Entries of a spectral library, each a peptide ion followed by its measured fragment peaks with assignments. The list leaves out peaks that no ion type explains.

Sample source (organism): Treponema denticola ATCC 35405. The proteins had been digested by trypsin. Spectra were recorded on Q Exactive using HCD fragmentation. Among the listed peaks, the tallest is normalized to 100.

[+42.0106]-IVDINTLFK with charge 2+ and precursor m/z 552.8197
120.081 9 (imm. F); 128.107 100 (a1); 129.102 9 (y1-H2O); 130.086 5 (y1-NH3); 147.113 10 (y1)
188.103 2 (internal-NT-CO); 198.087 10 (internal-NT-H2O); 201.123 8 (internal-DI-CO); 215.139 3 (internal-TL); 216.098 10 (internal-NT)
227.176 23 (a2); 228.134 3 (internal-IN); 229.118 8 (internal-DI); 237.160 3 (b2-H2O); 255.170 4 (b2)
276.171 3 (y2-H2O); 294.182 15 (y2); 311.172 7 (internal-INT-H2O); 329.182 7 (internal-INT); 343.161 6 (internal-DIN)
370.197 10 (b3); 407.268 6 (y3); 444.209 15 (internal-DINT); 508.315 5 (y4); 622.359 5 (y5)
735.440 4 (y6); 850.468 10 (y7); 949.533 3 (y8)
Match probability: 90%

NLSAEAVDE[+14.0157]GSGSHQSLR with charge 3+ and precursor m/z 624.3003
175.119 32 (y1); 200.140 100 (a2); 202.084 9 (internal-GSG); 211.108 21 (b2-NH3); 228.134 35 (b2)
270.109 10 (internal-SAE-H2O); 272.125 16 (internal-AEA); 288.118 21 (internal-SAE); 297.157 12 (b3-H2O); 359.158 18 (internal-SAEA)
375.234 12 (y3); 503.297 14 (y4); 640.353 12 (y5); 727.390 11 (y6); 784.409 19 (y7)
871.442 14 (y8); 928.459 45 (y9); 1071.516 31 (y10); 1186.546 46 (y11); 1285.625 11 (y12)
Match probability: 90%

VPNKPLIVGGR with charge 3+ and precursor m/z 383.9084
158.093 38 (y1-NH3); 169.134 13 (a2); 175.119 100 (y1); 272.136 12 (y3-NH3); 289.162 44 (y3)
388.231 61 (y4); 501.316 21 (y5); 711.452 87 (y7)
Match probability: 99%